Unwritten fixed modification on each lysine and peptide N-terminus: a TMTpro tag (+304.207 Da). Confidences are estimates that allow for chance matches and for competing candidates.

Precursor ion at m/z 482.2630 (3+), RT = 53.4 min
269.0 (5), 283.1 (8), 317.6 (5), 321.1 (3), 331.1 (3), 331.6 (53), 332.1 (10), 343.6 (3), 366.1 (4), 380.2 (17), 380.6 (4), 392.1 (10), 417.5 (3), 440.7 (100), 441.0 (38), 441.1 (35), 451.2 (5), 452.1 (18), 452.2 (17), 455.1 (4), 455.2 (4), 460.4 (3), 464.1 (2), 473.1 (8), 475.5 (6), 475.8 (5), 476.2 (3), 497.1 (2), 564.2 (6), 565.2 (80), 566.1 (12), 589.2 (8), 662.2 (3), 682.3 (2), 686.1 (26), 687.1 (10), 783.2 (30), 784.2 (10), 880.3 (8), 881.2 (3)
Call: M(+15.99)LPPPPMWR - 98%
Modified residues: oxidation on M1 | Elemental formula: C61[13C]7H106N14[15N]2O14S2 | Precursor error: -1.4 ppm | Bonds covered: 5 of 8 | Measured neutral mass: 1443.767 Da
Annotation: y4 = 589.2 | y5 = 686.1 | y5++ = 343.6 | y6 = 783.2 | y6++ = 392.1 | y7 = 880.3 | y7++ = 440.7 | y8++ = 497.1 | b1 = 452.1 | b2 = 565.2 | b3 = 662.2 | b3++ = 331.6 | b4++ = 380.2 | b2 13C = 566.1 | y5 13C = 687.1 | y6 13C = 784.2 | y7 13C = 881.2

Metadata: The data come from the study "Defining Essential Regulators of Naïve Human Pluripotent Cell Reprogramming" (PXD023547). The sample comes from Homo sapiens. Conditions of this sample: material: pluripotent stem cell chromatin; extract: anti-PCGF3+5 chromatin immunoprecipitation (RIME). Digestion was done with trypsin. Spectra were recorded on Orbitrap Fusion Lumos using CID fragmentation. Low-resolution MS/MS; allow 0.5 m/z on fragment masses.